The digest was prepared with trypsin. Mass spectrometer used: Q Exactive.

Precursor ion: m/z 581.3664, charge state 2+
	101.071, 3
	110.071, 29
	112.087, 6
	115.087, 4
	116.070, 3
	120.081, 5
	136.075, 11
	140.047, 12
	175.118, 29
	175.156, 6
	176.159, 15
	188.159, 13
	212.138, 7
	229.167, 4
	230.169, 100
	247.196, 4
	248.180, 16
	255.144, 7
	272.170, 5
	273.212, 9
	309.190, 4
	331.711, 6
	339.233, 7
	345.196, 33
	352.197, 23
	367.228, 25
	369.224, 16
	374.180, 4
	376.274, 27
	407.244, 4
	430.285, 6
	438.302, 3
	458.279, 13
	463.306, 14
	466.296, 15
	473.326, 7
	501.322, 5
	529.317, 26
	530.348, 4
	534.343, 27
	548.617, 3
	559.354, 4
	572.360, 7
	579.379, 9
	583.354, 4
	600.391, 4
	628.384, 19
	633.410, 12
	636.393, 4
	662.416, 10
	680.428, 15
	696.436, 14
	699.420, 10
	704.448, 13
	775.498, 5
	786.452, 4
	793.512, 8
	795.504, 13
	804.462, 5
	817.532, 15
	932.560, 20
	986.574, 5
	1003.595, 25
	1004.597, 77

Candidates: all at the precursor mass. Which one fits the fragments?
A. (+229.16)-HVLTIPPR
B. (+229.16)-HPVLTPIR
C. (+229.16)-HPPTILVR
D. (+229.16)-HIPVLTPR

Chosen: A ((+229.16)-HVLTIPPR).

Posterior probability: 98%
Explained peaks:
| m/z | ion |
|---|---|
| 110.071 | imm(H) |
| 112.087 | imm(R-NH3) |
| 175.118 | y_1 |
| 230.169 | intact tag |
| 255.144 | y_2-NH3 |
| 272.170 | y_2 |
| 331.711 | b_4-H2O++ |
| 339.233 | a_1 |
| 352.197 | y_3-NH3 |
| 367.228 | b_1 |
| 369.224 | y_3 |
| 438.302 | a_2 |
| 466.296 | b_2 |
| 572.360 | precursor-H2O++ |
| 579.379 | b_3 |
| 583.354 | y_5 |
| 662.416 | b_4-H2O |
| 680.428 | b_4 |
| 696.436 | y_6 |
| 775.498 | b_5-H2O |
| 793.512 | b_5 |
| 795.504 | y_7 |